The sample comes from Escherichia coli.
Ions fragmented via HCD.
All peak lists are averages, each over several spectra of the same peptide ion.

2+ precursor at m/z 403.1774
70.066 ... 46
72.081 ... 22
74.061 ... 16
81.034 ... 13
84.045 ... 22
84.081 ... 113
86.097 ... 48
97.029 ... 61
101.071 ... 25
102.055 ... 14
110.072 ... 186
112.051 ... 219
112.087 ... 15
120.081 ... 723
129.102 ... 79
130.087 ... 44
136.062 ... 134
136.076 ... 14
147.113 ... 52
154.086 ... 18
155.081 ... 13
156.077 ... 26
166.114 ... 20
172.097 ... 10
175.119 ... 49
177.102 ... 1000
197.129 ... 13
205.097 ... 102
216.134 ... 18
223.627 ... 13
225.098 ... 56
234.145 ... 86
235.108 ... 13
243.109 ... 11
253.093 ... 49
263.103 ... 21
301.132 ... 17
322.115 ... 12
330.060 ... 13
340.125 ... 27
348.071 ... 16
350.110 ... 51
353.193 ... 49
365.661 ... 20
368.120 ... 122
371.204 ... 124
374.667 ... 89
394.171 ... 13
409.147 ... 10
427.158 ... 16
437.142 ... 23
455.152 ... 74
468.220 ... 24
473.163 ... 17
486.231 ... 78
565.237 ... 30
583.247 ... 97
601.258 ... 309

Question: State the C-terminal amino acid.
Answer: Lysine, i.e. K.

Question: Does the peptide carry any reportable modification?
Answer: No modification to report.

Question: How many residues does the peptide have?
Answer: The peptide is 7 residues long.

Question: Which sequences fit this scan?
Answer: GFDDHSK, 99%

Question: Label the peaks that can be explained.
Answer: imm K-NH3 (84.08); imm H (110.07); imm F (120.08); y1-H2O (129.10); y1-NH3 (130.09); y1 (147.11); a2 (177.10); b2 (205.10); y2-H2O (216.13); int. HS (225.10); y2 (234.15); y4-NH3++ (235.11); int. DH (253.09); int. FD (263.10); y5++ (301.13); int. DHS-H2O (322.12); int. DHS (340.13); y3-H2O (353.19); y6-H2O++ (365.66); int. DDH (368.12); y3 (371.20); y6++ (374.67); p-H2O++ (394.17); int. DDHS (455.15); y4-H2O (468.22); y4 (486.23); y5-H2O (583.25); y5 (601.26)

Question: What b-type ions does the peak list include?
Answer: b2.